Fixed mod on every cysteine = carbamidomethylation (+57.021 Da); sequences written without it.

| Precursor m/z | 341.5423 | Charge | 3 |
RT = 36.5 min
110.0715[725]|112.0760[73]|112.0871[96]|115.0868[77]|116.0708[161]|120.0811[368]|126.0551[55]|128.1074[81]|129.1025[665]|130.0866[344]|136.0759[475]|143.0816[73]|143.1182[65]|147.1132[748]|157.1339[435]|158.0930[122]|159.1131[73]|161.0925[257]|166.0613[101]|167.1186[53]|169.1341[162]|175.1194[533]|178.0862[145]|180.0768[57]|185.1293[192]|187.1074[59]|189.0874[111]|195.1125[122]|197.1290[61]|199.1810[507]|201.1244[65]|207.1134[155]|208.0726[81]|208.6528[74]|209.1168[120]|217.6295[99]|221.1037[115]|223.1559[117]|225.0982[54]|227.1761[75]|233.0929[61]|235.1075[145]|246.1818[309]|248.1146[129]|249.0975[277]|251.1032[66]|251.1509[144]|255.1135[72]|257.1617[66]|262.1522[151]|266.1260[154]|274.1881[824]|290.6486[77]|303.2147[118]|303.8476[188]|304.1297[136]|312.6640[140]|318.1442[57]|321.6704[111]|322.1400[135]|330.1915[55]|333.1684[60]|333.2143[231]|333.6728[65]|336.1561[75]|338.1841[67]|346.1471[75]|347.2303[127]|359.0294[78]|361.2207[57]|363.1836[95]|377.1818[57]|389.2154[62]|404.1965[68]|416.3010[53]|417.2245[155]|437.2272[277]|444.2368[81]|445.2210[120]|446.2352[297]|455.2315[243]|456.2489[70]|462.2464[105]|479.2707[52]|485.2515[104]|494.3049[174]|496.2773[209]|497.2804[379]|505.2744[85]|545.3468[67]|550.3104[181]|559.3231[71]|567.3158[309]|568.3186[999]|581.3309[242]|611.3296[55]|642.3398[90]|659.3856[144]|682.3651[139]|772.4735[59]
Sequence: LHLNELKR (prob. 0.90)
PTMs: none; Theoretical neutral mass: 1021.6033 Da; Precursor error: +1.8 ppm; Matched intensity: 14%; Backbone bonds with an ion: 7 of 7; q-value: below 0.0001; Protein's organism: Bombyx mori; Precursor neutral mass: 1021.605 Da; Order not shown by the fragments: none
Peak assignments: 110.07 -> imm(H), 112.09 -> imm(R-NH3), 158.09 -> y1-NH3, 175.12 -> y1, 208.65 -> y3²⁺, 223.16 -> a2, 251.15 -> b2, 303.21 -> y2, 303.85 -> y7³⁺, 330.19 -> y5²⁺, 416.30 -> y3, 545.35 -> y4, 659.39 -> y5, 772.47 -> y6
Likely co-fragmented peptide: QHPVIGDVR, charge 3, m/z 340.86; its peaks: 266.13 -> b2, 274.19 -> y2, 389.22 -> y3, 446.24 -> y4, 462.25 -> b4, 559.32 -> y5

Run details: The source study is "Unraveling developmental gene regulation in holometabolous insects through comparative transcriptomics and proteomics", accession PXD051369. Sample: Bombyx mori. Sample conditions: material: whole animal; time: pupa, day 3 post-pupation; stage: pupa. Enzyme used for proteolysis: trypsin. Instrument and fragmentation method: Orbitrap Exploris 480, HCD.